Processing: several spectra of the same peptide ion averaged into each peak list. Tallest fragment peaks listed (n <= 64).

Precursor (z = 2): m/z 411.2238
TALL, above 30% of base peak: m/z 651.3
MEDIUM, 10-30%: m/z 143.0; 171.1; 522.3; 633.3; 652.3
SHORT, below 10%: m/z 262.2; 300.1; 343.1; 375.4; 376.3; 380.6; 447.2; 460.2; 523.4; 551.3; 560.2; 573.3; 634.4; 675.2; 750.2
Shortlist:
1. AVEFIDK - very high, 99%
Modified residues: none | Formula: C38H60N8O12 | Calculated monoisotopic mass: 820.4331 Da | Protein: Putative voltage-gated potassium channel subunit beta (SPCC965.06, O59826) | Position in protein: 314-320 | Residues the ladder does not order: A1-V2, D6-K7
Annotated peaks: 651.3 = y5, 522.3 = y4, 171.1 = b2, 143.0 = a2, 652.3 = y5 iso1, 633.3 = y5-H2O, 375.4 = y3, 262.2 = y2, 523.4 = y4 iso1, 376.3 = y3 iso1, 447.2 = b4

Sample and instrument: The sample analysed here came from Schizosaccharomyces pombe. Fragment ions were generated by CID. Expect fragment mass errors of up to 0.5 m/z.